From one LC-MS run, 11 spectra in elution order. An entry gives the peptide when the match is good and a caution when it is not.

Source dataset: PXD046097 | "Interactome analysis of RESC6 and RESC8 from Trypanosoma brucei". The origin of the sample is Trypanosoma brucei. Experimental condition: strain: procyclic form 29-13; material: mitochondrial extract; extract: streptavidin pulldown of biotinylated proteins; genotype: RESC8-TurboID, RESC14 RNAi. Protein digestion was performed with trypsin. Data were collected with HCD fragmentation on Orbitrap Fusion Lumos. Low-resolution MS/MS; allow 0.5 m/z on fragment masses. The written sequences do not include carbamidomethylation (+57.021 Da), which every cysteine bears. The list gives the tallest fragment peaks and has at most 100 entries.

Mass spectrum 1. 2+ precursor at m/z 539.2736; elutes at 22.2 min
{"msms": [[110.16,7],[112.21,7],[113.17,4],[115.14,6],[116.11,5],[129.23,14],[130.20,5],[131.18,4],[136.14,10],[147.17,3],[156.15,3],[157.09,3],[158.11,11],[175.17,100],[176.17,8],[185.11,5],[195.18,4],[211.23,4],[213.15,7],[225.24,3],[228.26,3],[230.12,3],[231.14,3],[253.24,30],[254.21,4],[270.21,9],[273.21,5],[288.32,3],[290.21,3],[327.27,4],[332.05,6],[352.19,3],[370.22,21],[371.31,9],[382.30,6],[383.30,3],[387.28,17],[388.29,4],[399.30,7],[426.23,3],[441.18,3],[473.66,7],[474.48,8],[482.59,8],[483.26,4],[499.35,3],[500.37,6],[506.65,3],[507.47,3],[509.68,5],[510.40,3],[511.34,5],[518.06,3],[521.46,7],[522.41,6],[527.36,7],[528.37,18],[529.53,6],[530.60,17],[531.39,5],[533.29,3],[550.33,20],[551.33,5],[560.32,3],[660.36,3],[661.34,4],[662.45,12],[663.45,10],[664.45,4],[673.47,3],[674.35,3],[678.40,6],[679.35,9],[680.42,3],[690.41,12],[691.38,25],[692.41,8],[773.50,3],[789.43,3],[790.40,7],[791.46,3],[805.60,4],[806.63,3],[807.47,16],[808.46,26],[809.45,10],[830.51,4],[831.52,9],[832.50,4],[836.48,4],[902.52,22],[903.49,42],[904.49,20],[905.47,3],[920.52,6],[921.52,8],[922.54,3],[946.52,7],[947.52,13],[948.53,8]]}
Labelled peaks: 175.17 (y1+ +R), 290.21 (y2+ +D), 387.28 (y3+ +P), 550.33 (y4+ +Y), 679.35 (y5+ +Q[Deamidated]), 808.46 (y6+ +E), 270.21 (b2+ +LR), 399.30 (b3+ +E), 528.37 (b4+ +Q[Deamidated]), 691.38 (b5+ +Y), 903.49 (b7+ +PD), 158.11 (y1-NH3+), 273.21 (y2-NH3+), 370.22 (y3-NH3+), 533.29 (y4-NH3+), 661.34 (y5-H2O+), 790.40 (y6-H2O+), 946.52 (y7-H2O+), 947.52 (y7-NH3+), 253.24 (b2-NH3+), 382.30 (b3-NH3+), 510.40 (b4-H2O+), 511.34 (b4-NH3+), 673.47 (b5-H2O+), 674.35 (b5-NH3+), 530.60 (parent-H2O++), 136.14 (Y immonium), 388.29 (y3+ iso1), 529.53 (b4+ iso1), 551.33 (y4+ iso1), 680.42 (y5+ iso1), 692.41 (b5+ iso1), 809.45 (y6+ iso1), 904.49 (b7+ iso1), 948.53 (y7-NH3+ iso1)
Candidates:
- LREQ[Deamidated]YPDR (95%)
Measured neutral mass: 1076.533 Da
Stretches of unproven order: L1-R2

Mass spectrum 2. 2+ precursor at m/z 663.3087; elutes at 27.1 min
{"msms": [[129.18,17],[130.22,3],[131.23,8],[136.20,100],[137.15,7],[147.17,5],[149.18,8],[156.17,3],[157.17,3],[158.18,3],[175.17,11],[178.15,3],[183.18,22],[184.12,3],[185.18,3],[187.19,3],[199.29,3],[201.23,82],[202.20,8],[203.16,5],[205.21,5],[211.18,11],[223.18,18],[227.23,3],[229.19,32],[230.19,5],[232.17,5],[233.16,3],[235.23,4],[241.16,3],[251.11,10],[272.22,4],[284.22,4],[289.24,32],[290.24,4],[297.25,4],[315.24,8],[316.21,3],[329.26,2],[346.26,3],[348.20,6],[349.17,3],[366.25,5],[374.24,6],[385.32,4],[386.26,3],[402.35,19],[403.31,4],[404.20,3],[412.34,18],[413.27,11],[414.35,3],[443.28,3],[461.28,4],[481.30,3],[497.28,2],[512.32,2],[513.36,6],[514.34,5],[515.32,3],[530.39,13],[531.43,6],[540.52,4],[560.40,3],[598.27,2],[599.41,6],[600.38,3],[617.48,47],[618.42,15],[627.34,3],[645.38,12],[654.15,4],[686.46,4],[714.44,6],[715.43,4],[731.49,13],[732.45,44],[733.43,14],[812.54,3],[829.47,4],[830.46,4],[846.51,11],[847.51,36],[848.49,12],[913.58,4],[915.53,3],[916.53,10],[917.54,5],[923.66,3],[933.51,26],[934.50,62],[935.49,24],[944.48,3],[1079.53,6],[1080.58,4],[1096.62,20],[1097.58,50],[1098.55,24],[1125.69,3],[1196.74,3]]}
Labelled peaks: 175.17 (y1+ +R), 232.17 (y2+ +G), 289.24 (y3+ +G), 402.35 (y4+ +L), 530.39 (y5+ +Q), 617.48 (y6+ +S), 732.45 (y7+ +N[Deamidated]), 847.51 (y8+ +D), 934.50 (y9+ +S), 1097.58 (y10+ +Y), 229.19 (b2+ +EV), 272.22 (y3-NH3+), 385.32 (y4-NH3+), 513.36 (y5-NH3+), 599.41 (y6-H2O+), 714.44 (y7-H2O+), 829.47 (y8-H2O+), 916.53 (y9-H2O+), 1079.53 (y10-H2O+), 211.18 (b2-H2O+), 374.24 (b3-H2O+), 461.28 (b4-H2O+), 201.23 (a2+), 136.20 (Y immonium), 403.31 (y4+ iso1), 531.43 (y5+ iso1), 618.42 (y6+ iso1), 733.43 (y7+ iso1), 848.49 (y8+ iso1), 935.49 (y9+ iso1), 1098.55 (y10+ iso1)
Candidates:
- EVYSDN[Deamidated]SQLGGR (95%)
Measured neutral mass: 1324.603 Da
Stretches of unproven order: E1-V2

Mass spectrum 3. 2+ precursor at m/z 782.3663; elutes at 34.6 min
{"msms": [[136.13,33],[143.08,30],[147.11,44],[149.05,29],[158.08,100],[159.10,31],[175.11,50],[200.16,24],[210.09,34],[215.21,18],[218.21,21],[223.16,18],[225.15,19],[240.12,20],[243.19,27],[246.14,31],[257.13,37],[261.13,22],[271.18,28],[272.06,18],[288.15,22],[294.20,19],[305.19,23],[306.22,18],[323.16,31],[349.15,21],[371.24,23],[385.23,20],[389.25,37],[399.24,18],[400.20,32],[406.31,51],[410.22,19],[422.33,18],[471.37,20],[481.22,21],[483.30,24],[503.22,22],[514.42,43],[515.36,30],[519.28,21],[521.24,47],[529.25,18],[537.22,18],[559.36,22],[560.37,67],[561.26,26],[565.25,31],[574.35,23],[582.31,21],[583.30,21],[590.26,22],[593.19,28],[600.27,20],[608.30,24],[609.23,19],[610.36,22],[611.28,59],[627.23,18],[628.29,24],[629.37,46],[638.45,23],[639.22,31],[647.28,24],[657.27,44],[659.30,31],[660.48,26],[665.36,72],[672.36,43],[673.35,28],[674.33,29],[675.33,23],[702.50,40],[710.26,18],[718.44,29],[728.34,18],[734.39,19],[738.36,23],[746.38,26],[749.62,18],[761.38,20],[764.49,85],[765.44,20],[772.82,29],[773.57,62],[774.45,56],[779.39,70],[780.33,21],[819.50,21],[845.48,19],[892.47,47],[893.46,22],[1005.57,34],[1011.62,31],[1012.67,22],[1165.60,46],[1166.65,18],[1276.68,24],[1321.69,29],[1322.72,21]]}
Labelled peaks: 147.11 (y1+ +K), 218.21 (y2+ +A), 349.15 (y3+ +M), 406.31 (y4+ +G), 521.24 (y5+ +N[Deamidated]), 608.30 (y6+ +S), 665.36 (y7+ +G), 779.39 (y8+ +N), 892.47 (y9+ +L), 1005.57 (y10+ +L), 1165.60 (y11+ +C), 143.08 (b2+ +AA), 271.18 (b3+ +Q), 399.24 (b4+ +Q), 559.36 (b5+ +C), 672.36 (b6+ +L), 200.16 (y2-H2O+), 590.26 (y6-H2O+), 761.38 (y8-H2O+), 243.19 (a3+), 371.24 (a4+), 503.22 (y5-H2O+ or y10++), 773.57 (parent-H2O++), 780.33 (y8+ iso1), 893.46 (y9+ iso1), 1166.65 (y11+ iso1)
Candidates:
- AAQQCLLNGSN[Deamidated]GMAK (99%)
Measured neutral mass: 1562.718 Da
Stretches of unproven order: none

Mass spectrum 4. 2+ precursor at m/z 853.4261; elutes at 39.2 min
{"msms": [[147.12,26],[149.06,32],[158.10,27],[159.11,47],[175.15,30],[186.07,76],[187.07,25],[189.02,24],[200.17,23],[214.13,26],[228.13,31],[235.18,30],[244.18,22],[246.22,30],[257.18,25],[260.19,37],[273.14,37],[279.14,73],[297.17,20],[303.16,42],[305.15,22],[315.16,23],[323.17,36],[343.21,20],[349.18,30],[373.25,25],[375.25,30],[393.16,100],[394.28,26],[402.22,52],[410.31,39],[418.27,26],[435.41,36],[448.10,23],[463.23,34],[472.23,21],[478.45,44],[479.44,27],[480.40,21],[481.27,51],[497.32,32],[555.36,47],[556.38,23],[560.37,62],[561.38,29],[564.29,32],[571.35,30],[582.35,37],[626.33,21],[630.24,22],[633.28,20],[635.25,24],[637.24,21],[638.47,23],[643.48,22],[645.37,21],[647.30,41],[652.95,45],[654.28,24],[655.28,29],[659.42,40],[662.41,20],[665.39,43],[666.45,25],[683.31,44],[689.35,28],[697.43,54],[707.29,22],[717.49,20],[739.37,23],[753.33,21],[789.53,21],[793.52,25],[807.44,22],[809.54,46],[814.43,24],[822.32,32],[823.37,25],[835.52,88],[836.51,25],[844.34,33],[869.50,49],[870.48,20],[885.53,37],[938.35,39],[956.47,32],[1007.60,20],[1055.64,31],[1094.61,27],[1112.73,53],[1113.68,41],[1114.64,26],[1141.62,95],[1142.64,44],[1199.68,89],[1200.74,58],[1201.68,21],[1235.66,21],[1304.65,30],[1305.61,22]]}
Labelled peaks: 147.12 (y1+ +K), 246.22 (y2+ +V), 418.27 (y4+ +TA), 555.36 (y5+ +H), 654.28 (y6+ +V), 814.43 (y7+ +C), 885.53 (y8+ +A), 1055.64 (y10+ +GI), 1112.73 (y11+ +G), 1199.68 (y12+ +S), 279.14 (b2+ +YD), 393.16 (b3+ +N), 707.29 (b7+), 1094.61 (y11-H2O+), 375.25 (b3-H2O+), 633.28 (b6-NH3+), 689.35 (b7-H2O+), 844.34 (parent-H2O++), 394.28 (b3+ iso1), 1113.68 (y11+ iso1), 1200.74 (y12+ iso1)
Candidates:
- YDNLSGGIACVHTAVK at M+1 (99%)
Measured neutral mass: 1704.838 Da (M+1 peak)
Stretches of unproven order: Y1-D2, T13-A14

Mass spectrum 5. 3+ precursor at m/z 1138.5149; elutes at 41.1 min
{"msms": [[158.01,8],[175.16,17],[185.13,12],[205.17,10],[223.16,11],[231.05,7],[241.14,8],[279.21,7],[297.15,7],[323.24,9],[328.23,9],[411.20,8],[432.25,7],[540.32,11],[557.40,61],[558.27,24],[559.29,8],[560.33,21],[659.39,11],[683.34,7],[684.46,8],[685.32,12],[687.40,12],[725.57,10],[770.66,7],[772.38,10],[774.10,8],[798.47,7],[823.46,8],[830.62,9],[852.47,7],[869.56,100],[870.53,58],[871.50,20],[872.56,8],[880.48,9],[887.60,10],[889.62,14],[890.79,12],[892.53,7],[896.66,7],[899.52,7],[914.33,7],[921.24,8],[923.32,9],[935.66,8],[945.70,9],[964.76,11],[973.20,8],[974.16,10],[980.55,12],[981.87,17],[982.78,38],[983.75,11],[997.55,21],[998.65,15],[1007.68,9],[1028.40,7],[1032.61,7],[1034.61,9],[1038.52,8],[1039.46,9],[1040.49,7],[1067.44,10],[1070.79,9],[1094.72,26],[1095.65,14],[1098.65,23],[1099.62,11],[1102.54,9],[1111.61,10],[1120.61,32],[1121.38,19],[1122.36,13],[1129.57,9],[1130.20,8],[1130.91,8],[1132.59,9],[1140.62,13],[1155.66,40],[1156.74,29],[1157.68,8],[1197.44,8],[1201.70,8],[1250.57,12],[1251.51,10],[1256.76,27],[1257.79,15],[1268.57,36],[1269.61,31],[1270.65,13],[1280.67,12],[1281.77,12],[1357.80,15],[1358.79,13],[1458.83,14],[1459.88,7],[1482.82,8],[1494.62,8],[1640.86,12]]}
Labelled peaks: 175.16 (y1+ +R), 557.40 (y4+ +PWV), 279.21 (y4++), 685.32 (y5+ +Q), 869.56 (y7+ +PS), 997.55 (y8+ +Q), 1098.65 (y9+ +T), 1155.66 (y10+ +G), 1256.76 (y11+ +T), 1357.80 (y12+ +T), 1458.83 (y13+ +T), 772.38 (b7+), 1038.52 (b9+ +HE), 1268.57 (b11+ +TE), 683.34 (b12++ +P), 1494.62 (b13+ +E), 798.47 (b14++ +T), 1028.40 (b18++), 1129.57 (b20++ +TT), 540.32 (y4-NH3+), 852.47 (y7-NH3+), 980.55 (y8-NH3+), 1250.57 (b11-H2O+), 1120.61 (b20-H2O++), 1132.59 (parent-H2O+++), 558.27 (y4+ iso1), 870.53 (y7+ iso1), 998.65 (y8+ iso1), 1099.62 (y9+ iso1), 1156.74 (y10+ iso1), 1251.51 (b11-H2O+ iso1), 1257.79 (y11+ iso1), 1269.61 (b11+ iso1), 1358.79 (y12+ iso1), 1459.88 (y13+ iso1)
Candidates:
- AYDAYSTHETEPETTEETTTGTQPSQPWVR at M+1 (99%)
Measured neutral mass: 3412.523 Da (M+1 peak)
Stretches of unproven order: A1-T7, H8-E9, T10-E11, T15-E17, P24-S25, P27-V29

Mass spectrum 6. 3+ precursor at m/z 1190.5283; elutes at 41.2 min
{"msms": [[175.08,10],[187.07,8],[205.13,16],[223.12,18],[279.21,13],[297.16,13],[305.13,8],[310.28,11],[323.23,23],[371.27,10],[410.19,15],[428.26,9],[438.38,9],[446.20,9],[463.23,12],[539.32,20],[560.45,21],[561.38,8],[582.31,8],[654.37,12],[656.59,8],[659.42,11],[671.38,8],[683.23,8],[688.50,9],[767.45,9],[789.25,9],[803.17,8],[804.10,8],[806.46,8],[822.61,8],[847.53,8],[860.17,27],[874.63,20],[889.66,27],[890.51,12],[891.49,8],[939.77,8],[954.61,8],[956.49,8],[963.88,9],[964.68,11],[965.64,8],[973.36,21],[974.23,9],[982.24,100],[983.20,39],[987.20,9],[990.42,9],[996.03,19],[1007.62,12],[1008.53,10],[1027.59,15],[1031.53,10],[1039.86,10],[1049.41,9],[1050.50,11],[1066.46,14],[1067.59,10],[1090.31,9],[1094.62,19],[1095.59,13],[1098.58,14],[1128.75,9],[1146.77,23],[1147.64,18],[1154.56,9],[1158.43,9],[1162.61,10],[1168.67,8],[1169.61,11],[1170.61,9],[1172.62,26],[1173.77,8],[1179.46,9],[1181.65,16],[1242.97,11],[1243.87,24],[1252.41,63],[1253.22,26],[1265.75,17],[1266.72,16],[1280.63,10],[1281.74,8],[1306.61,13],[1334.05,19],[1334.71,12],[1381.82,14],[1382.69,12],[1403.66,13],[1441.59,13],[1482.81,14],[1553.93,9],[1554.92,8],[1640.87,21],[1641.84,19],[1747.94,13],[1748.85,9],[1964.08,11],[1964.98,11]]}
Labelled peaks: 310.28 (y2+ +YK), 438.38 (y3+ +Q), 539.32 (y4+ +T), 654.37 (y5+ +D), 767.45 (y6+ +L), 1098.58 (y9+ +DTD), 1169.61 (y10+ +A), 1306.61 (y11+ +H), 1747.94 (y15+), 874.63 (y15++), 996.03 (y18++ +GGE), 1039.86 (y19++ +S), 1090.31 (y20++ +T), 803.17 (y22+++ +IN), 1252.41 (y23++ +P), 1334.05 (y24++ +Y), 889.66 (y24+++), 1441.59 (y26++ +TN), 789.25 (b7+), 1066.46 (b9+ +NY), 1403.66 (y12-NH3+), 1049.41 (b9-NH3+), 1067.59 (b9+ iso1), 1170.61 (y10+ iso1), 1748.85 (y15+ iso1)
Candidates:
- LDDNTETNYPINTSGGEPTENHADTDLDTQYK at M+1 (35%)
- LDDNTETNYPINTSGGEPTEN[Deamidated]HADTDLDTQYK (30%)
- LDDNTETNYPIN[Deamidated]TSGGEPTENHADTDLDTQYK (30%)
The extra dalton could be deamidation or an isotope peak.
Measured neutral mass: 3568.563 Da (M+1 peak)

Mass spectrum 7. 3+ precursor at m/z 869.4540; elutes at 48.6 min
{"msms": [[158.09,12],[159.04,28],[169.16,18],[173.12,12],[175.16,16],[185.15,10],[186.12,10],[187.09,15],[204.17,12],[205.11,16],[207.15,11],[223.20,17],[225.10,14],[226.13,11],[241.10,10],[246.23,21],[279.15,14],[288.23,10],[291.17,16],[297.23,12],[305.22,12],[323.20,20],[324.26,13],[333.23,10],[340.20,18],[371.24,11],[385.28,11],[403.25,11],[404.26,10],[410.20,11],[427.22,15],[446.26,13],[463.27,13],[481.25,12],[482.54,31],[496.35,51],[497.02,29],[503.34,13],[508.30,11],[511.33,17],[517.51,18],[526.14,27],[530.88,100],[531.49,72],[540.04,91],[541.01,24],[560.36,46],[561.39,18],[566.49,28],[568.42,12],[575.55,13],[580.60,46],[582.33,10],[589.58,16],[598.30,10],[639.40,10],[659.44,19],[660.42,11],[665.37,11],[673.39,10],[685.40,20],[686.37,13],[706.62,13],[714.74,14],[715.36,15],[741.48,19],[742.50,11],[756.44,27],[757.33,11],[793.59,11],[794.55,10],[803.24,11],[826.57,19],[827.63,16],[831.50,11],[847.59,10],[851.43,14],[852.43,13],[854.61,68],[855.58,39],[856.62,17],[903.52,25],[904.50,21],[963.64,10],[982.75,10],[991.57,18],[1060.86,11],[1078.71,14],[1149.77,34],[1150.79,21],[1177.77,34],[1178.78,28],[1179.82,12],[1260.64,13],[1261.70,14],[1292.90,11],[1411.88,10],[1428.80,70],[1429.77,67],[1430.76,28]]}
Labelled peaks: 204.17 (y2+ +GK), 291.17 (y3+ +S), 511.33 (y5+ +GY), 598.30 (y6+ +S), 685.40 (y7+ +S), 756.44 (y8+ +A), 903.52 (y9+ +F), 1261.70 (y13+), 715.36 (y15++ +PA), 403.25 (b3+ +FVR), 741.48 (b7+), 854.61 (b8+ +L), 991.57 (b9+ +H), 496.35 (b9++), 1078.71 (b10+ +S), 540.04 (b10++), 1177.77 (b11+ +V), 589.58 (b11++), 673.39 (b13++ +PA), 803.24 (b16++ +GN[Deamidated]S), 385.28 (b3-H2O+), 826.57 (a8+), 963.64 (a9+), 1149.77 (b23-H2O++ or a11+), 742.50 (b7+ iso1), 757.33 (y8+ iso1), 855.58 (b8+ iso1), 1178.78 (b11+ iso1)
Candidates:
- FVRPIGALHSVPAGN[Deamidated]SVFASSGYSGK (95%)
Measured neutral mass: 2605.340 Da
Stretches of unproven order: F1-R3, P4-A7, P12-A13, G14-S16, G22-Y23, G25-K26

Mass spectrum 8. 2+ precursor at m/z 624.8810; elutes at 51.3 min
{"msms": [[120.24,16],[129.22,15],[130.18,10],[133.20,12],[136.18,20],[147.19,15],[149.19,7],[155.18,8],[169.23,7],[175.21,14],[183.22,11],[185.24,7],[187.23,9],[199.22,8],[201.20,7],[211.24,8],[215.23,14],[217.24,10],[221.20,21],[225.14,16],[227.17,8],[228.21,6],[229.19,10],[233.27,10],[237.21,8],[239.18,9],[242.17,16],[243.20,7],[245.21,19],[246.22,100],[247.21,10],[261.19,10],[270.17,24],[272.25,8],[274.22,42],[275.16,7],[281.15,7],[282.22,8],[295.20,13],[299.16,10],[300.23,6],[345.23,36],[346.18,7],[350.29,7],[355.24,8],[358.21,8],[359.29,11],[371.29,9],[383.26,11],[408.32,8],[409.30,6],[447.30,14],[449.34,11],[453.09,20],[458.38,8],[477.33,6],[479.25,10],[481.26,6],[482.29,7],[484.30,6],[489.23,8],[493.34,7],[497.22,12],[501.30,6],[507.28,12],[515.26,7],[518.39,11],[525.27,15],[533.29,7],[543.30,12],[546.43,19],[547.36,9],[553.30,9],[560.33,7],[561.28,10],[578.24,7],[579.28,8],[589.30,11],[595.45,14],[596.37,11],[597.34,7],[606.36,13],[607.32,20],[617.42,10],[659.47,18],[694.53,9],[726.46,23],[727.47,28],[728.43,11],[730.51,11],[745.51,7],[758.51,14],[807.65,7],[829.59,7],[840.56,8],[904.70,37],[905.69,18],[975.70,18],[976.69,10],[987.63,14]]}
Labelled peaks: 147.19 (y1+ +K), 359.29 (y3+ +LV), 458.38 (y4+ +V), 595.45 (y5+ +H), 694.53 (y6+ +V), 807.65 (y7+ +L), 904.70 (y8+ +P), 453.09 (y8++), 975.70 (y9+ +A), 274.22 (b2+ +CL), 345.23 (b3+ +A), 229.19 (y2-NH3+), 133.20 (a1+), 246.22 (y2+ or a2+), 905.69 (y8+ iso1), 976.69 (y9+ iso1)
Candidates:
- CLAPLVHVLVK (99%)
Measured neutral mass: 1247.747 Da
Stretches of unproven order: C1-L2, L9-V10

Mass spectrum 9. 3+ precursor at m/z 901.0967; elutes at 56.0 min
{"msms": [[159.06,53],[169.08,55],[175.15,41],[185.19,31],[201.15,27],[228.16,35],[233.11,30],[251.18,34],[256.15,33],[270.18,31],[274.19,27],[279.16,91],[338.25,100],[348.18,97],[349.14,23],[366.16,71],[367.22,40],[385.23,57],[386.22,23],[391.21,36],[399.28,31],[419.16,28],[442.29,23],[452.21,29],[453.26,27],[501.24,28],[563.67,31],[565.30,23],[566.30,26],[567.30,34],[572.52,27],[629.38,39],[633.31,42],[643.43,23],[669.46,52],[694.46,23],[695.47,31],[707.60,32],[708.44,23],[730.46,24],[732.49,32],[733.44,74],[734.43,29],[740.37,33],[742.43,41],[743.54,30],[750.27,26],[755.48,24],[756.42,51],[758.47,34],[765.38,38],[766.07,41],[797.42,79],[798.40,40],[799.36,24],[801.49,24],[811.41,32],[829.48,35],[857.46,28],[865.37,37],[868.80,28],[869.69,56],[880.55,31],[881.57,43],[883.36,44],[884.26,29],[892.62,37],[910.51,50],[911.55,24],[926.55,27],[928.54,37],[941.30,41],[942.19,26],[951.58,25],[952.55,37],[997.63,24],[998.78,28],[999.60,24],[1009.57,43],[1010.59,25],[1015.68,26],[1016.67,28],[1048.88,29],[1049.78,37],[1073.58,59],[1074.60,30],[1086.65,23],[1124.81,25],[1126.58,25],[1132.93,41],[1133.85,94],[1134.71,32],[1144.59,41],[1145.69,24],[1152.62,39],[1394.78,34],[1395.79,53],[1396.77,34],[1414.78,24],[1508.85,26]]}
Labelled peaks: 797.42 (y7+), 926.55 (y8+ +E), 1073.58 (y9+ +F), 501.24 (b4+), 251.18 (b4++), 742.43 (b6+ +QL), 829.48 (b7+ +S), 928.54 (b8+ +V), 1015.68 (b9+ +S), 1144.59 (b10+ +E), 765.38 (b14++), 997.63 (b9-H2O+), 1126.58 (b10-H2O+), 801.49 (a7+), 629.38 (y5+ or b5+), 798.40 (y7+ iso1), 1074.60 (y9+ iso1), 1145.69 (b10+ iso1)
Candidates:
- AYHEQLSVSEISNAVFEPASM[Dioxidation]MTK (45%)
- AYHEQLSVSEISNAVFEPASMM[Dioxidation]TK (40%)
- YDSAPATDGSGTALGWTVAWKNNYR (5%)
Measured neutral mass: 2700.268 Da

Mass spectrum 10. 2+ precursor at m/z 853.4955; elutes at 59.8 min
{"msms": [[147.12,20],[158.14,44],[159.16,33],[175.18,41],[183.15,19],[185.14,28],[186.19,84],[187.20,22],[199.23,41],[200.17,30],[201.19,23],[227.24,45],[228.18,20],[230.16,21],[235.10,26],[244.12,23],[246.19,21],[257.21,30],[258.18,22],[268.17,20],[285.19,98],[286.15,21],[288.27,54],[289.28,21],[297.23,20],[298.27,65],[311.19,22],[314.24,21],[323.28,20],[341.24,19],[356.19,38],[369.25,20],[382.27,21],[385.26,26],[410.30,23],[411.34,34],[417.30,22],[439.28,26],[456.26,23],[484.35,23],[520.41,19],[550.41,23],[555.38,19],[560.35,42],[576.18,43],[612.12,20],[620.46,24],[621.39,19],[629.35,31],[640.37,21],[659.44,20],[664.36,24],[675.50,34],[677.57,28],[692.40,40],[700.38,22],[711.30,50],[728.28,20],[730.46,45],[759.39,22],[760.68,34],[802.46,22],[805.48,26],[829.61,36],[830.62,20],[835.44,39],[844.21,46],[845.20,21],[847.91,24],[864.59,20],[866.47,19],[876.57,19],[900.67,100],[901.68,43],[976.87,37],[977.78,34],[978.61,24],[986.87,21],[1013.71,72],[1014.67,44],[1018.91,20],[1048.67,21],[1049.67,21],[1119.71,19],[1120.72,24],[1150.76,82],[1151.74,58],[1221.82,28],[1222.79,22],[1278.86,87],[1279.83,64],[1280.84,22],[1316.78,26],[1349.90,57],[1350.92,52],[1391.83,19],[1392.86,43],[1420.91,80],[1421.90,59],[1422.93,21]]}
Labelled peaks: 175.18 (y1+ +R), 288.27 (y2+ +L), 417.30 (y3+ +E), 629.35 (y5+ +IV), 730.46 (y6+ +T), 829.61 (y7+ +V), 900.67 (y8+ +A), 1013.71 (y9+ +L), 1150.76 (y10+ +H), 576.18 (y10++), 1221.82 (y11+ +A), 1278.86 (y12+ +G), 1349.90 (y13+ +A), 675.50 (y13++), 1420.91 (y14+ +A), 711.30 (y14++), 760.68 (y15++ +V), 186.19 (b2+ +NA), 285.19 (b3+ +V), 356.19 (b4+ +A), 484.35 (b6+ +AG), 555.38 (b7+ +A), 692.40 (b8+ +H), 805.48 (b9+ +L), 876.57 (b10+ +A), 268.17 (b3-NH3+), 410.30 (b5-NH3+), 158.14 (a2+), 257.21 (a3+), 456.26 (a6+), 1048.67 (a12+), 844.21 (parent-H2O++), 830.62 (y7+ iso1), 901.68 (y8+ iso1), 1014.67 (y9+ iso1), 1151.74 (y10+ iso1), 1222.79 (y11+ iso1), 1279.83 (y12+ iso1), 1350.92 (y13+ iso1), 1421.90 (y14+ iso1)
Candidates:
- NAVAAGAHLAVTIVELR at M+1 (99%)
Measured neutral mass: 1704.976 Da (M+1 peak)
Stretches of unproven order: N1-A2, I13-V14

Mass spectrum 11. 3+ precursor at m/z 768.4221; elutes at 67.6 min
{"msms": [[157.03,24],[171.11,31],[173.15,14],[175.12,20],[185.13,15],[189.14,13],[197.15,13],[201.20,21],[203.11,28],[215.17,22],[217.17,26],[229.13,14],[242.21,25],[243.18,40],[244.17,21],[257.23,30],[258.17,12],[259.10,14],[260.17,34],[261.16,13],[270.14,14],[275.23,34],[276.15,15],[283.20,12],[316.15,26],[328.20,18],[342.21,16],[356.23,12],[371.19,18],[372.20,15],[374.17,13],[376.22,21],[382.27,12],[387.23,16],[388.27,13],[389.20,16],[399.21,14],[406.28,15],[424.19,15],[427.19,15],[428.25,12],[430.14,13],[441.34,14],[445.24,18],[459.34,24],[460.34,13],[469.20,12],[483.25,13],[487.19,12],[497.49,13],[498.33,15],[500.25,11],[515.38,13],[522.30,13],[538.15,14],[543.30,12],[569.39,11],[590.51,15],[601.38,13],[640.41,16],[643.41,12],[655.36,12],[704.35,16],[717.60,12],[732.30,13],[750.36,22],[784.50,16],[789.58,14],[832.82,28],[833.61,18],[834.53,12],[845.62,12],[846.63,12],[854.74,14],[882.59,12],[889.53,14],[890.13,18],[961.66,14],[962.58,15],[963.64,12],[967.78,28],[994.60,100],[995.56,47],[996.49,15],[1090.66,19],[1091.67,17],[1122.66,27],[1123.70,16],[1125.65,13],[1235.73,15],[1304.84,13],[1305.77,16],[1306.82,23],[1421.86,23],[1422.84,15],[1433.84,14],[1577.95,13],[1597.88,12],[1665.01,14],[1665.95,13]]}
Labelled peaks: 175.12 (y1+ +R), 197.15 (y2++ +W[Dioxidation]), 522.30 (y3+ +E), 784.50 (y5+ +YV), 994.60 (y7+ +PI), 1122.66 (y8+ +K), 1235.73 (y9+ +L), 1306.82 (y10+ +A), 1421.86 (y11+ +D), 1577.95 (y13+ +GV), 789.58 (y13++), 889.53 (y15++ +LS), 967.78 (y17++ +GV), 171.11 (b2+ +GI), 242.21 (b3+ +A), 427.19 (b6+ +GAG), 882.59 (b11+), 655.36 (b15++), 376.22 (y2-NH3+), 1665.01 (y14+ or b18-H2O+), 995.56 (y7+ iso1), 1422.84 (y11+ iso1)
Candidates:
- GIAGAGVLSGVDALKPIYVEW[Dioxidation]R (90%)
Measured neutral mass: 2302.244 Da
Stretches of unproven order: G1-I2, G4-A5, L8-S9, G10-V11, P16-I17, Y18-V19